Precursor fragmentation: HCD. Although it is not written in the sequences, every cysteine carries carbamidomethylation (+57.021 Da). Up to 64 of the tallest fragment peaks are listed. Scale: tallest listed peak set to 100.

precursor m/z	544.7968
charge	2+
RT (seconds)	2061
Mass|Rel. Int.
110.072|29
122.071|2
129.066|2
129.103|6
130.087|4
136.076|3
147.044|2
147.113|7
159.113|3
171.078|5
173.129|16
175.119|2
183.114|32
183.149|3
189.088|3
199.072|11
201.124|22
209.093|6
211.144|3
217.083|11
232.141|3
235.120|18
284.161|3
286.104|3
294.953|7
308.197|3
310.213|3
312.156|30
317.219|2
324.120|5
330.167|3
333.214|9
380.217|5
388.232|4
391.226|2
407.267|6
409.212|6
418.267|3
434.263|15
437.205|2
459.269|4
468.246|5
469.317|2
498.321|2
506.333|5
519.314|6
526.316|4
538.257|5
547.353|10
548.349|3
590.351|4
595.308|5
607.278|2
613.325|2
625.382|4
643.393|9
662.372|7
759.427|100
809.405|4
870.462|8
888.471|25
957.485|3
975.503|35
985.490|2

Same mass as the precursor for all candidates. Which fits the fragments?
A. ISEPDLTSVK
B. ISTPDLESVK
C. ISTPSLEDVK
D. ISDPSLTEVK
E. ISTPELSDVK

Answer: A
Matched b and y ions: 11 for A, 5 for B, 4 for C, 5 for D and 4 for E.

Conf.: confident, 99%
Fragment annotation:
129.103,y1-H2O+
130.087,y1-NH3+
147.113,y1+
171.078,internal-TS-H2O
173.129,a2+
183.114,b2-H2O+
189.088,internal-TS
199.072,internal-SE-H2O
201.124,b2+
217.083,internal-SE
312.156,b3-H2O+
330.167,b3+
333.214,y3+
380.217,y7++
409.212,b4-H2O+
434.263,y4+
547.353,y5+
613.325,internal-PDLTSV
662.372,y6+
759.427,y7+
870.462,y8-H2O+
888.471,y8+
957.485,y9-H2O+
975.503,y9+